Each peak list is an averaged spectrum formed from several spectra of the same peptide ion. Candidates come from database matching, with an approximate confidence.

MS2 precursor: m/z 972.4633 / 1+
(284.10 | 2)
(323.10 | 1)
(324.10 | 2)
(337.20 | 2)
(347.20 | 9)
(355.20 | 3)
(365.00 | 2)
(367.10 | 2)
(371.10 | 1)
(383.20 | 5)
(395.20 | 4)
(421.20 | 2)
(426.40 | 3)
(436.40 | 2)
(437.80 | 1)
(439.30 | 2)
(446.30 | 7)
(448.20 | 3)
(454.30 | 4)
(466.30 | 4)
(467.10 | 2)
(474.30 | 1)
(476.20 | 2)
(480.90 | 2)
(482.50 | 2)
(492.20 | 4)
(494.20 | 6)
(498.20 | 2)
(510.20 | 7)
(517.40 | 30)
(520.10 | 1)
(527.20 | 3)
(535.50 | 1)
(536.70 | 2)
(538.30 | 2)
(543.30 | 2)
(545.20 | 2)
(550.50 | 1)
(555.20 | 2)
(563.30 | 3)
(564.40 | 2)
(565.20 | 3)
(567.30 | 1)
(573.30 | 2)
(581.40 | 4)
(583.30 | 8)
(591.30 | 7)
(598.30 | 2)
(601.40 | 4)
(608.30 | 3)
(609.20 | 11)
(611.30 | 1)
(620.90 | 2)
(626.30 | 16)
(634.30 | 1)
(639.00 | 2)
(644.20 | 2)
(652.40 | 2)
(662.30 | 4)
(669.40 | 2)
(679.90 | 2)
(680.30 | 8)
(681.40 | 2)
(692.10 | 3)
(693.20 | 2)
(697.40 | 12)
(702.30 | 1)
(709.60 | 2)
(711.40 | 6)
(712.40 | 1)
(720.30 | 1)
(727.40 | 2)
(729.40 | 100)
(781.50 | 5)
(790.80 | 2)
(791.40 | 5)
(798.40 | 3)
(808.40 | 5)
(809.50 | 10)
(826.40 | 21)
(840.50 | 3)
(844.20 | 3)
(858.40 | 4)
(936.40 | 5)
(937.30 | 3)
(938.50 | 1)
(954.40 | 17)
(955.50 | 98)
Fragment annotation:
* 729.40 = y7
* 955.50 = prec-NH3
* 517.40 = y5
* 826.40 = b8
* 954.40 = prec-H2O
* 626.30 = b6
* 697.40 = b7
* 347.20 = y3
* 680.30 = b7-NH3
* 681.40 = b7-NH3 M+1
Suggested sequence: NEPDAVAEK
Estimated probability: 99%
Chemical formula: C40H65N11O17 | Monoisotopic mass: 971.4560 Da | Backbone bonds with an ion: 5 of 8 | Protein's organism: Escherichia coli | Residues whose order the peaks leave open: N1-E2, P3-D4, A5-V6

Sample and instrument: Biological source: Escherichia coli. Ions fragmented via CID. Fragment tolerance: 0.5 m/z.